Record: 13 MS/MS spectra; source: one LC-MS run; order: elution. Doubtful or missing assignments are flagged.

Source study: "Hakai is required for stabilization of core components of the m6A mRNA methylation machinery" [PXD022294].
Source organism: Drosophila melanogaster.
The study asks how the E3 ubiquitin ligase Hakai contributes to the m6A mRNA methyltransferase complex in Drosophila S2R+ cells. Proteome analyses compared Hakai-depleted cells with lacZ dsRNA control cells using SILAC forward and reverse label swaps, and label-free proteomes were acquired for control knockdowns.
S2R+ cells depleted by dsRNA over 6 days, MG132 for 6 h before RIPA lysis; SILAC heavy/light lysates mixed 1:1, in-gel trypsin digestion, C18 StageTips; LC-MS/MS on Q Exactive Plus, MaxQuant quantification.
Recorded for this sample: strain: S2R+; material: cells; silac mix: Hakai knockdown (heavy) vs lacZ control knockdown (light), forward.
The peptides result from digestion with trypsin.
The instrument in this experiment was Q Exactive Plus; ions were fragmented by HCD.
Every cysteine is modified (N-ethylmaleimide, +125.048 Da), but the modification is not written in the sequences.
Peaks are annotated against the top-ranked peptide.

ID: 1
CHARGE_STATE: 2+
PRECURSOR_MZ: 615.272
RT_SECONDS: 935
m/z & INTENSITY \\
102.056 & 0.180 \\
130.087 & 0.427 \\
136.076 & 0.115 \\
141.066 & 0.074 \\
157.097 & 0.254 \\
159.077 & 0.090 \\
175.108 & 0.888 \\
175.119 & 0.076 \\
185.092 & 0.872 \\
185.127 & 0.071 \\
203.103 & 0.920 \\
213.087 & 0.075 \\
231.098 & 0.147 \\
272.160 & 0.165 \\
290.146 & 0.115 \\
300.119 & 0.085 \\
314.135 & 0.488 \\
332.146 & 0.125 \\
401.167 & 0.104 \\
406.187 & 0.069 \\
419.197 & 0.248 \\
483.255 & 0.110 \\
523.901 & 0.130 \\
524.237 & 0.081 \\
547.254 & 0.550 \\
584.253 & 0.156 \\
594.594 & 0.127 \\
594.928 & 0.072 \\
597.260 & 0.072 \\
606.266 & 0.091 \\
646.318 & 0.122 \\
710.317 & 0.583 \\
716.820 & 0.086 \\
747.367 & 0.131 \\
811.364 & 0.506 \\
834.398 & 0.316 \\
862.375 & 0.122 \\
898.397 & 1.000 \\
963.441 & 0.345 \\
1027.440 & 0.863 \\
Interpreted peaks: [(898.397, "y(7)"), (203.103, "b(2)"), (175.108, "a(2)"), (185.092, "b(2)-H2O"), (1027.440, "y(8)"), (710.317, "y(5)"), (547.254, "y(4)"), (811.364, "y(6)"), (314.135, "b(3)-H2O"), (963.441, "y(8)-CH4SO"), (834.398, "y(7)-CH4SO"), (419.197, "y(3)"), (102.056, "imm. E"), (272.160, "y(2)"), (231.098, "internal-TE"), (747.367, "y(6)-CH4SO"), (332.146, "b(3)"), (646.318, "y(5)-CH4SO"), (136.076, "imm. Y"), (483.255, "y(4)-CH4SO"), (401.167, "b(4)-H2O"), (606.266, "prec-H2O^2"), (213.087, "internal-TE-H2O"), (185.127, "y(1)"), (406.187, "y(6)^2")]
Leading candidate: TTESTYQM[Oxidation]SR[Label:13C(6)15N(4)] (confidence 0.99)
Mods: oxidation on M8 and a heavy SILAC label on R10
Calculated monoisotopic mass: 1228.5269 Da
Bond coverage: 8 of 9
Measured neutral mass: 1228.529 Da

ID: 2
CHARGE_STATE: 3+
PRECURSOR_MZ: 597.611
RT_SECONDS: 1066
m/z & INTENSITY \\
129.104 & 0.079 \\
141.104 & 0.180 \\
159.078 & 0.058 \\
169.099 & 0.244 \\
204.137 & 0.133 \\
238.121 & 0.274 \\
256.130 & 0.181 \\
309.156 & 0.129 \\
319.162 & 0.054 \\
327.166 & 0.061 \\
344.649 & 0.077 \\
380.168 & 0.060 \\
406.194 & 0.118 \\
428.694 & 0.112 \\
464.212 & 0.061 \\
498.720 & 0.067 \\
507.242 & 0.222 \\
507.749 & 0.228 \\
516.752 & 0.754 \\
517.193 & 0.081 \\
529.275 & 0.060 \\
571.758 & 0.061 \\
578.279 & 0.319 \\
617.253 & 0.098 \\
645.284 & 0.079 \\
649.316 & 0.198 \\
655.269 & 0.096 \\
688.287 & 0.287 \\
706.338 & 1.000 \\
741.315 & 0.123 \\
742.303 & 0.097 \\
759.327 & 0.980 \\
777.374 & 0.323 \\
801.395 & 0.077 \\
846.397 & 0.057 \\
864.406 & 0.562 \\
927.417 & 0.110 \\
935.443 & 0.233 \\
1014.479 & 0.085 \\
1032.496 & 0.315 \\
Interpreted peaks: [(706.338, "y(8)"), (759.327, "b(8)"), (516.752, "y(12)^2"), (864.406, "y(10)"), (777.374, "y(9)"), (578.279, "y(6)"), (1032.496, "y(12)"), (688.287, "b(7)"), (238.121, "internal-PAS-H2O"), (169.099, "internal-AP"), (935.443, "y(11)"), (507.749, "y(12)-H2O^2"), (507.242, "y(5)"), (649.316, "y(7)"), (256.130, "internal-PAS"), (141.104, "internal-AP-CO"), (204.137, "y(2)"), (741.315, "b(8)-H2O"), (406.194, "y(4)"), (428.694, "b(9)^2"), (927.417, "b(10)"), (617.253, "b(6)"), (742.303, "b(8)-NH3"), (1014.479, "y(12)-H2O"), (129.104, "y(1)-H2O"), (344.649, "b(7)^2"), (498.720, "b(11)-H2O^2"), (327.166, "internal-APAS"), (571.758, "b(13)^2"), (464.212, "b(10)^2"), (380.168, "b(8)^2"), (159.078, "internal-AS"), (846.397, "y(10)-H2O"), (319.162, "y(3)")]
Leading candidate: NKN[Deamidated]GSDAAPASAGAATSDGK (confidence 0.80); alternatively N[Deamidated]KNGSDAAPASAGAATSDGK (confidence 0.15)
Positional isomers that this scan does not fully resolve.
Measured neutral mass: 1789.811 Da

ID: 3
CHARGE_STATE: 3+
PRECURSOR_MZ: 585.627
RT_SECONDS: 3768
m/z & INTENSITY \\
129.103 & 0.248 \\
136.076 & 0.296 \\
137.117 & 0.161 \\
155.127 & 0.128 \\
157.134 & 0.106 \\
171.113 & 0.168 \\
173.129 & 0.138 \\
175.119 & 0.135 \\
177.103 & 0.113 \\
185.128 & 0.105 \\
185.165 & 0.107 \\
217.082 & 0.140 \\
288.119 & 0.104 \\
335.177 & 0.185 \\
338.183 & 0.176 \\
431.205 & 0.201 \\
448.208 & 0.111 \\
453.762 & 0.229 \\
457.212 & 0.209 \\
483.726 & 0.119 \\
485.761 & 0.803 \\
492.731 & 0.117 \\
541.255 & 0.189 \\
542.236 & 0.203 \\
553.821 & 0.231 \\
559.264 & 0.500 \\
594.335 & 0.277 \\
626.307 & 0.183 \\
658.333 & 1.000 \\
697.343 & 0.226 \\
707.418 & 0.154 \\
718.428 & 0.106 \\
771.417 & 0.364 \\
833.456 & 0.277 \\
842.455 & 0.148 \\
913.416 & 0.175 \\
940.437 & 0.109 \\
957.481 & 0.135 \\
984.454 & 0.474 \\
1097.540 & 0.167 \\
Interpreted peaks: [(658.333, "y(5)"), (559.264, "y(4)"), (984.454, "b(10)"), (771.417, "y(6)"), (594.335, "y(5)-CH4SO"), (697.343, "b(7)"), (457.212, "b(9)^2"), (542.236, "y(4)-NH3"), (431.205, "y(3)"), (541.255, "y(4)-H2O"), (626.307, "b(6)"), (913.416, "b(9)"), (171.113, "internal-VA"), (1097.540, "b(11)"), (137.117, "y(1)-H2O"), (707.418, "y(6)-CH4SO"), (842.455, "y(7)"), (217.082, "internal-TD"), (957.481, "y(8)"), (155.127, "y(1)"), (483.726, "b(10)-H2O^2"), (492.731, "b(10)^2"), (177.103, "a(2)"), (448.208, "b(9)-H2O^2"), (157.134, "internal-AL-CO"), (185.128, "internal-AL"), (288.119, "internal-ATD")]
Leading candidate: GFGHQVATDALVQM[Oxidation]EK[Label:13C(6)15N(2)] (confidence 0.99)
Mods: oxidation on M14 and a heavy SILAC label on K16
Calculated monoisotopic mass: 1753.8549 Da
Bond coverage: 9 of 15
Measured neutral mass: 1753.859 Da

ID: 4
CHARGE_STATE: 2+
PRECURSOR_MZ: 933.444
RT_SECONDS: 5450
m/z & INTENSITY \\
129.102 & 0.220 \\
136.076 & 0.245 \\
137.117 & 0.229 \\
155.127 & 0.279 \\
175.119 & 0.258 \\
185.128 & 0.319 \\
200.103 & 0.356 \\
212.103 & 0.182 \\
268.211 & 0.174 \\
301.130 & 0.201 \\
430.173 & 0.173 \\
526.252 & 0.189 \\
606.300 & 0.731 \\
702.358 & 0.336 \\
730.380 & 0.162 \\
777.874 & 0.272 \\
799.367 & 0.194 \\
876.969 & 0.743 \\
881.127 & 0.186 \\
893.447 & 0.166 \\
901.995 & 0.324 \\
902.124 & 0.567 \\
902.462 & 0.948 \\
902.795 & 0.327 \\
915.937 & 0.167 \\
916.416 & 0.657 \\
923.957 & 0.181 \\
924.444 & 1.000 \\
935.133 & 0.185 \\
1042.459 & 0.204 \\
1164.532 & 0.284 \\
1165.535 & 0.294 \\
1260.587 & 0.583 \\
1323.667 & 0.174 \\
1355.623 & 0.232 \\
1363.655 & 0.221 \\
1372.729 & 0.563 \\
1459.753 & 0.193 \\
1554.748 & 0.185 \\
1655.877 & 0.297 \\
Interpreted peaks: none
Leading candidate: unassigned
Measured neutral mass: 1864.873 Da

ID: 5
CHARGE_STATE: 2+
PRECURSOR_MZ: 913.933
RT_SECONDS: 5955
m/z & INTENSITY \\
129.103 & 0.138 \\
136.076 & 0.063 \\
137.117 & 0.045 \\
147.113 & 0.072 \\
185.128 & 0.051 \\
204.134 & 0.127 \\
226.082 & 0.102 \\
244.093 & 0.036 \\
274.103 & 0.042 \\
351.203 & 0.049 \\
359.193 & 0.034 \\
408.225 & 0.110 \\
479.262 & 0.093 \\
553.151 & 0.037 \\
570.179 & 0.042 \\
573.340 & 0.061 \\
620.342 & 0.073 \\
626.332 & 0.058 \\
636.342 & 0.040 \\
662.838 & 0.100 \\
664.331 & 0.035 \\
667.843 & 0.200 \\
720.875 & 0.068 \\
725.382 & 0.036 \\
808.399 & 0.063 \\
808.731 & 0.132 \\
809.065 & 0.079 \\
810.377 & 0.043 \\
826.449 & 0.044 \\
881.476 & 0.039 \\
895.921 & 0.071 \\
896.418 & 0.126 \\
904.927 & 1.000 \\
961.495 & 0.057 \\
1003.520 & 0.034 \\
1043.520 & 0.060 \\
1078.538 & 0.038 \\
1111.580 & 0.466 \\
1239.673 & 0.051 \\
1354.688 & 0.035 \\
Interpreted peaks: [(904.927, "prec-H2O^2"), (1111.580, "y(11)"), (129.103, "y(1)-H2O"), (204.134, "y(2)"), (408.225, "y(4)"), (226.082, "b(2)-H2O"), (479.262, "y(5)"), (620.342, "y(12)^2"), (147.113, "y(1)"), (626.332, "y(6)"), (1239.673, "y(12)"), (351.203, "y(3)"), (826.449, "y(8)"), (570.179, "b(5)-H2O"), (244.093, "b(2)")]
Leading candidate: [Acetyl]-SNNDDKPSTSLFAGFGK (confidence 0.90)
Mods: acetylation on the N-terminus
Calculated monoisotopic mass: 1825.8483 Da
Bond coverage: 10 of 16
Measured neutral mass: 1825.851 Da

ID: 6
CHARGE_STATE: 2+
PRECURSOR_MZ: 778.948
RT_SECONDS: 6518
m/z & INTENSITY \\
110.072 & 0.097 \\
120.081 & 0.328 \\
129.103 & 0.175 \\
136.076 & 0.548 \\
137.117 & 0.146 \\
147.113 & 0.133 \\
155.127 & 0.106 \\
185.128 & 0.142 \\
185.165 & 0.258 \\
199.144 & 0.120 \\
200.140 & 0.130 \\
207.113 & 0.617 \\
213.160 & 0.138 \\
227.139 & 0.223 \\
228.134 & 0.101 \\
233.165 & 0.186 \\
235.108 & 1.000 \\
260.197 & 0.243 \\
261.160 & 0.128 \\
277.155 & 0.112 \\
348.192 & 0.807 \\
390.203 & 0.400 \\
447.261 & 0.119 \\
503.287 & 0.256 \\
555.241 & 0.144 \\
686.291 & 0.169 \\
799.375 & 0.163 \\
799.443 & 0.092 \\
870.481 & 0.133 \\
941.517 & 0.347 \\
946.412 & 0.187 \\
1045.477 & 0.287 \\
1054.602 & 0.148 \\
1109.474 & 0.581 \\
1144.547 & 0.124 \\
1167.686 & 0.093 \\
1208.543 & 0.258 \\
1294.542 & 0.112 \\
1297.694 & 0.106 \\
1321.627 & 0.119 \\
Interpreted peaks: [(136.076, "imm. Y"), (390.203, "b(3)"), (941.517, "y(9)"), (503.287, "b(4)"), (260.197, "y(2)"), (227.139, "b(2)"), (129.103, "y(1)-H2O"), (1054.602, "y(10)"), (147.113, "y(1)"), (870.481, "y(8)"), (199.144, "a(2)"), (1297.694, "b(12)"), (1167.686, "y(11)"), (799.443, "y(7)")]
Leading candidate: [Acetyl]-ALYLIAANGRPDIK (confidence 0.75)
Measured neutral mass: 1555.881 Da

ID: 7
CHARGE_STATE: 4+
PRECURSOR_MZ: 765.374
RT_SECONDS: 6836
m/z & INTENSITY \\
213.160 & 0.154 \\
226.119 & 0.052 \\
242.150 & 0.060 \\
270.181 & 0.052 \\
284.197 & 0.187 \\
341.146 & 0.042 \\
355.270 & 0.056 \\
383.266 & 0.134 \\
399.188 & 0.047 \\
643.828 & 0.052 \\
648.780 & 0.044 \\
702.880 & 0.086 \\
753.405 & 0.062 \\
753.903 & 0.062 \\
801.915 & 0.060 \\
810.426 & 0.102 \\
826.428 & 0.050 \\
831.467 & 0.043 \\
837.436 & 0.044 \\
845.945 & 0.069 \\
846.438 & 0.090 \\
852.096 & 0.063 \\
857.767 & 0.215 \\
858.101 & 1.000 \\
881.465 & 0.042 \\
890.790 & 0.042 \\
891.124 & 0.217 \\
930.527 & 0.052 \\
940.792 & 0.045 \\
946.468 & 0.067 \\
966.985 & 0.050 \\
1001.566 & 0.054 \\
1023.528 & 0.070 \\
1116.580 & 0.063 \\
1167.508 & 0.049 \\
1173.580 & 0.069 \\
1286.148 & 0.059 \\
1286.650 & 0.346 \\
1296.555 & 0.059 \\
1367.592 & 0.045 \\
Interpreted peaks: [(810.426, "y(15)^2"), (702.880, "y(13)^2"), (845.945, "y(16)^2"), (946.468, "y(26)^3"), (753.903, "y(14)^2 13C"), (753.405, "y(14)^2"), (801.915, "y(15)-NH3^2"), (1296.555, "b(11)"), (1167.508, "b(10)"), (1367.592, "b(12)"), (648.780, "b(11)^2"), (837.436, "y(16)-NH3^2"), (881.465, "y(17)^2")]
Leading candidate: GYGFVHFETEEAANTSIDKVNGM[Oxidation]LLNGK via the M+1 peak (confidence 0.90)
Mods: oxidation on M23
Calculated monoisotopic mass: 3056.4550 Da
Bond coverage: 7 of 27
Measured neutral mass: 3057.467 Da (M+1 peak)

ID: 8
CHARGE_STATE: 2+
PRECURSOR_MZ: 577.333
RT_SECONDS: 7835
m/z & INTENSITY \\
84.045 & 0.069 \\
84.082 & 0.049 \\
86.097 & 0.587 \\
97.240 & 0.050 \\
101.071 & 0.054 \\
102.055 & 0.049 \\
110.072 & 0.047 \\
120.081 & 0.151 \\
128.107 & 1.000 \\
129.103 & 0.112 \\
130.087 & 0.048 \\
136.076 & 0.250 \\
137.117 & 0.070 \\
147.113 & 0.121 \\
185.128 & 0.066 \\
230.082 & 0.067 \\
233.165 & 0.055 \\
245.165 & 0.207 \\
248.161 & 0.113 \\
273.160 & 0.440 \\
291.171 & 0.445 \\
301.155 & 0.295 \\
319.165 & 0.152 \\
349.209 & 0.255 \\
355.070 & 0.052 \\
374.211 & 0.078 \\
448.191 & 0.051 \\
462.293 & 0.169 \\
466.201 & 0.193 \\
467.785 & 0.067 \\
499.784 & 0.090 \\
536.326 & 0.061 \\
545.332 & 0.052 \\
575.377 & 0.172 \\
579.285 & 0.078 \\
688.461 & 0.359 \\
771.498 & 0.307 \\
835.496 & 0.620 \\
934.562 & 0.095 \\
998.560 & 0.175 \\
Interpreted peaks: [(128.107, "a(1)"), (835.496, "y(7)"), (86.097, "imm. L/I"), (291.171, "a(2)"), (688.461, "y(6)"), (771.498, "y(7)-CH4SO"), (301.155, "b(2)-H2O"), (349.209, "y(3)"), (136.076, "imm. Y"), (466.201, "b(3)"), (998.560, "y(8)"), (575.377, "y(5)"), (462.293, "y(4)"), (319.165, "b(2)"), (147.113, "y(1)"), (248.161, "y(2)"), (129.103, "y(1)-H2O"), (934.562, "y(8)-CH4SO"), (499.784, "y(8)^2"), (579.285, "b(4)"), (374.211, "internal-M[Oxidation]LL"), (467.785, "y(8)-CH4SO^2"), (545.332, "prec-CH4SO^2"), (448.191, "b(3)-H2O"), (84.082, "imm. K-NH3"), (130.087, "y(1)-NH3")]
Leading candidate: [Acetyl]-LYM[Oxidation]LLITTK (confidence 0.75)
Measured neutral mass: 1152.651 Da

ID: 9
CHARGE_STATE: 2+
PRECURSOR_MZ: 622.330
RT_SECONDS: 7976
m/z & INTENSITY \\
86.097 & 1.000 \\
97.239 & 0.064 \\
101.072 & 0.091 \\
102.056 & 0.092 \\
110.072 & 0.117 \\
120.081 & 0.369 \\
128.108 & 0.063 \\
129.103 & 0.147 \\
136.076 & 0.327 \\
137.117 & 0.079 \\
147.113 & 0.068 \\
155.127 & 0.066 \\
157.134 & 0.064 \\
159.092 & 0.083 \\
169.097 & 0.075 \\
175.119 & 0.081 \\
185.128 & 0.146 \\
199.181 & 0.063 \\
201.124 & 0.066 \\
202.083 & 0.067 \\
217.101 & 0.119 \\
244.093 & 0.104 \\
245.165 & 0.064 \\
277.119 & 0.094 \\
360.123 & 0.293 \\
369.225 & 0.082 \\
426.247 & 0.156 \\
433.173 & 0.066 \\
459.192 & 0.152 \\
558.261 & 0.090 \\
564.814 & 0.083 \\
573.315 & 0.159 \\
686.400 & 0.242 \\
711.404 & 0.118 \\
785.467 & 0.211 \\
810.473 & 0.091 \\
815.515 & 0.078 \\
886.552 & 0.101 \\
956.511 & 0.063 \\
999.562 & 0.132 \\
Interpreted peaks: [(86.097, "imm. L/I"), (120.081, "imm. F"), (360.123, "b(3)"), (686.400, "y(6)"), (785.467, "y(7)"), (573.315, "y(5)"), (426.247, "y(4)"), (459.192, "b(4)"), (999.562, "y(9)"), (217.101, "a(2)"), (558.261, "b(5)"), (369.225, "y(3)"), (175.119, "y(1)")]
Leading candidate: [Acetyl]-AMDVVLFGPPR (confidence 0.90)
Mods: acetylation on the N-terminus
Calculated monoisotopic mass: 1242.6431 Da
Bond coverage: 8 of 10
Measured neutral mass: 1242.645 Da

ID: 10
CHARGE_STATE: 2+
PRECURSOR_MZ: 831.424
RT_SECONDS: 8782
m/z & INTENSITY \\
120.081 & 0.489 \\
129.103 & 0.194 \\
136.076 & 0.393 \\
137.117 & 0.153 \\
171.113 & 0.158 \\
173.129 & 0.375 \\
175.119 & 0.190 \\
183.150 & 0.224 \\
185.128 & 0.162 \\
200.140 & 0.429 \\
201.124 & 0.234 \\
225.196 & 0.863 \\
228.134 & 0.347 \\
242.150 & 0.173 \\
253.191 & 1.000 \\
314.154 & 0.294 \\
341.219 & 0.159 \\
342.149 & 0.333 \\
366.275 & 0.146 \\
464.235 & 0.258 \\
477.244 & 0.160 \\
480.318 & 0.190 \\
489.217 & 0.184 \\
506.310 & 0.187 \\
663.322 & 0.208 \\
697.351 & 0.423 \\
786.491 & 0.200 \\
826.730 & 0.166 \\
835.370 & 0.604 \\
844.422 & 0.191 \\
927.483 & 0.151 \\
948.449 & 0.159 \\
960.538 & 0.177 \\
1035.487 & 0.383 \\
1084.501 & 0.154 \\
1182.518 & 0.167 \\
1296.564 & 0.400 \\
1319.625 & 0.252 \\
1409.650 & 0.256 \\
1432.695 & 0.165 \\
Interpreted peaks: [(253.191, "b(2)"), (225.196, "a(2)"), (835.370, "y(7)"), (200.140, "internal-IN-CO"), (1296.564, "y(11)"), (1035.487, "y(9)"), (173.129, "internal-SI-CO"), (228.134, "internal-IN"), (1409.650, "y(12)"), (201.124, "internal-SI"), (663.322, "y(5)"), (480.318, "b(4)"), (175.119, "y(1)"), (1182.518, "y(10)"), (477.244, "y(4)"), (341.219, "internal-LIN"), (948.449, "y(8)"), (171.113, "internal-IG"), (366.275, "b(3)")]
Leading candidate: [Delta:H(2)C(2)]-LLINM[Oxidation]SIGDWTSNR (confidence 0.85)
Mods: an acetaldehyde adduct on the N-terminus and oxidation on M5
Calculated monoisotopic mass: 1660.8243 Da
Bond coverage: 9 of 13
Measured neutral mass: 1660.833 Da

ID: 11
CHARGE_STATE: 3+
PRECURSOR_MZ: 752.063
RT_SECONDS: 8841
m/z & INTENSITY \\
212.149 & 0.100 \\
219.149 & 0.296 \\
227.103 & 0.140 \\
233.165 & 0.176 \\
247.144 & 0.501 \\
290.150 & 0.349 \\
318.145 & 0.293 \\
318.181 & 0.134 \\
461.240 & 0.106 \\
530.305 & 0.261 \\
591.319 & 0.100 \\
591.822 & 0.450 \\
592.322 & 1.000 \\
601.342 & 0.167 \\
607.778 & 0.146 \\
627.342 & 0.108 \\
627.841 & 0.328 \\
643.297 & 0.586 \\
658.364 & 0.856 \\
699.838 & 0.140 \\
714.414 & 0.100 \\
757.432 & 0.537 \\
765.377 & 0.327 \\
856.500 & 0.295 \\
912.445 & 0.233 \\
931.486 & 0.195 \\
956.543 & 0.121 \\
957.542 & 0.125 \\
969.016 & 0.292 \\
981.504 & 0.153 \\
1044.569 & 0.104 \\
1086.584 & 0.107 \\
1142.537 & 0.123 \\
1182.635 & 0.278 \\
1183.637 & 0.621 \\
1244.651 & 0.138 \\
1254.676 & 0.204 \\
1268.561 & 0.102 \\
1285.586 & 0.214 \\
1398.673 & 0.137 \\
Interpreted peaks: [(658.364, "y(8)"), (643.297, "b(11)^2"), (757.432, "y(9)"), (290.150, "a(2)"), (856.500, "y(10)"), (318.145, "b(2)"), (969.016, "y(20)^2"), (530.305, "y(6)"), (1285.586, "b(11)"), (601.342, "y(7)"), (607.778, "b(10)^2"), (699.838, "b(12)^2"), (1398.673, "b(12)"), (1268.561, "b(11)-NH3")]
Leading candidate: [Delta:H(2)C(2)]-QYPVVDHAYDAIVVGAGGAGLR (confidence 0.35)
Measured neutral mass: 2253.167 Da

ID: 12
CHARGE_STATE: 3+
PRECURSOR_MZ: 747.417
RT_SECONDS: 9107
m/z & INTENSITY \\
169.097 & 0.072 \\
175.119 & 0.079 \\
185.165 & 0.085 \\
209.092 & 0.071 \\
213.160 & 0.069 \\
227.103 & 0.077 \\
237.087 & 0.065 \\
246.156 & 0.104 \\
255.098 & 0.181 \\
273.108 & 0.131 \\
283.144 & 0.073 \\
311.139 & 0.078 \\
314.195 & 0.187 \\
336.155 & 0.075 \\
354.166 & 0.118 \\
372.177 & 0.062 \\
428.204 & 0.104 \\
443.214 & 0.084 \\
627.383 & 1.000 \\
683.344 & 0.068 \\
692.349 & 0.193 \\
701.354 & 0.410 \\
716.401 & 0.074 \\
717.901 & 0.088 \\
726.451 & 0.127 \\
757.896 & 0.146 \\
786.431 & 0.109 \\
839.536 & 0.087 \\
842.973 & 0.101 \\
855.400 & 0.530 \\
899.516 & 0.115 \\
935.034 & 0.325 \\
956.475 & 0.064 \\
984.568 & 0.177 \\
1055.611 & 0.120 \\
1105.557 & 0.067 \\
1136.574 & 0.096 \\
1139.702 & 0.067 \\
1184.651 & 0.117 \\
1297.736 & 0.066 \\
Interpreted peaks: [(627.383, "y(5)"), (701.354, "b(12)^2"), (935.034, "y(16)^2"), (692.349, "b(12)-H2O^2"), (314.195, "y(5)^2"), (255.098, "b(2)-H2O"), (984.568, "y(17)^2"), (757.896, "b(13)^2"), (273.108, "b(2)"), (726.451, "y(6)"), (1055.611, "y(9)"), (354.166, "b(3)-H2O"), (1184.651, "y(10)"), (899.516, "y(15)^2"), (786.431, "y(13)^2"), (842.973, "y(14)^2"), (717.901, "y(12)^2"), (839.536, "y(7)"), (185.165, "internal-LV-CO"), (443.214, "b(4)"), (175.119, "y(1)"), (213.160, "internal-LV"), (1297.736, "y(11)"), (372.177, "b(3)")]
Leading candidate: [Acetyl]-ETVAILHHIETDLVPIIER (confidence 0.85)
Mods: acetylation on the N-terminus
Calculated monoisotopic mass: 2239.2212 Da
Bond coverage: 13 of 18
Measured neutral mass: 2239.229 Da

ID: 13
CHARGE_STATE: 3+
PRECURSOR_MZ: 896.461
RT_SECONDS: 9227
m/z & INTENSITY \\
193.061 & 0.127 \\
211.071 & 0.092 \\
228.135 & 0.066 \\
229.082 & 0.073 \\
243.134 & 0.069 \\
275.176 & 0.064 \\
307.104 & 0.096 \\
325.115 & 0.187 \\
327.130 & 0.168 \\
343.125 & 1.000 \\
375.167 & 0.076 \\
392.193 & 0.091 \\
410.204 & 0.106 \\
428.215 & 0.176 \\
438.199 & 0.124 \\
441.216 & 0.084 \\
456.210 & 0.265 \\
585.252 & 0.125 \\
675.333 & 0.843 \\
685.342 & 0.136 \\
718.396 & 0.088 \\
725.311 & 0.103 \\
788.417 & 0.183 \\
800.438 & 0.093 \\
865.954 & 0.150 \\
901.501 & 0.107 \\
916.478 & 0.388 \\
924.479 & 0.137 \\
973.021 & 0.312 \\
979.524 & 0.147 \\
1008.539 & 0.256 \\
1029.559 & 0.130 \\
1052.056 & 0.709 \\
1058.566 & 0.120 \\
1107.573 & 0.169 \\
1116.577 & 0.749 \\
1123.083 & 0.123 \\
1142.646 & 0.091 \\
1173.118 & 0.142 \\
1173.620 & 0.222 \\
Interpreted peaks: [(343.125, "b(3)"), (675.333, "y(5)"), (1116.577, "y(19)^2"), (1052.056, "y(18)^2"), (916.478, "y(15)^2"), (973.021, "y(16)^2"), (456.210, "b(4)"), (1008.539, "y(17)^2"), (1173.620, "y(20)^2 13C"), (325.115, "b(3)-H2O"), (788.417, "y(6)"), (428.215, "a(4)"), (1107.573, "y(19)-H2O^2"), (865.954, "y(14)^2"), (1173.118, "y(20)^2"), (1029.559, "y(8)"), (585.252, "b(5)"), (438.199, "b(4)-H2O"), (901.501, "y(7)"), (725.311, "b(7)-H2O"), (800.438, "y(13)^2"), (211.071, "b(2)-H2O"), (1142.646, "y(9)"), (441.216, "y(3)"), (229.082, "b(2)"), (243.134, "internal-IE"), (228.135, "internal-NI")]
Leading candidate: [Acetyl]-EGNIESALTMTNELLQLLPHHER (confidence 0.85)
Mods: acetylation on the N-terminus
Calculated monoisotopic mass: 2686.3385 Da
Bond coverage: 15 of 22
Measured neutral mass: 2686.361 Da